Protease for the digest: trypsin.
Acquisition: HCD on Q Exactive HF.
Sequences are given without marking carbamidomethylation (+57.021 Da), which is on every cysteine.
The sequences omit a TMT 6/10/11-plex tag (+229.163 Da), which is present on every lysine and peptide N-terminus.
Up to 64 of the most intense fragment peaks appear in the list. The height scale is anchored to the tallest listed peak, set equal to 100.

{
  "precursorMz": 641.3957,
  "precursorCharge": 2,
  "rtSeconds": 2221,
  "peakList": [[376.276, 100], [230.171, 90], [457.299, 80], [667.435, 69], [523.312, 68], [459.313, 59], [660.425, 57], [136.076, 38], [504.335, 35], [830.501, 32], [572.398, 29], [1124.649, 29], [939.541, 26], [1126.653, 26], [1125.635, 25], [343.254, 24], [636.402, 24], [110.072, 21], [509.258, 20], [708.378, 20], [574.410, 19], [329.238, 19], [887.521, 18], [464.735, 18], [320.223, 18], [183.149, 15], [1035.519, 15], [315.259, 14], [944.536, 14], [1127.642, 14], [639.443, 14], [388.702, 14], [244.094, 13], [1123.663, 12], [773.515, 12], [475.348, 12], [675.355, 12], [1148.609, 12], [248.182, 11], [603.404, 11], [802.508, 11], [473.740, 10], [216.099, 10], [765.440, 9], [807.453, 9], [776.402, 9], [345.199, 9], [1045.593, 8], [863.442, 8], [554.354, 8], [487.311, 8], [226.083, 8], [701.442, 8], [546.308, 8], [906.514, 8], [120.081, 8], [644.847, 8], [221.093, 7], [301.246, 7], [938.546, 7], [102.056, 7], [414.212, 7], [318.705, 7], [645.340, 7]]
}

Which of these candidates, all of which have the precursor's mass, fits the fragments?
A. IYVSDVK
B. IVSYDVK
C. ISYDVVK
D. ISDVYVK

Best fit: C

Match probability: 95%
Identified fragments: 376.276 (y1) | 475.348 (y2) | 574.410 (y3) | 939.541 (y6) | 343.254 (b1) | 708.378 (b4) | 807.453 (b5) | 906.514 (b6) | 315.259 (a1) | 136.076 (imm. Y) | 230.171 (tag ion)
Likely also present: VQPIYGGTNEIM[+15.9949]K/3 at m/z 642.03, with 457.299 (b2) | 523.312 (y2) | 554.354 (b3) | 667.435 (b4) | 765.440 (y4) | 830.501 (b5) | 887.521 (b6) | 944.536 (b7) | 1045.593 (b8)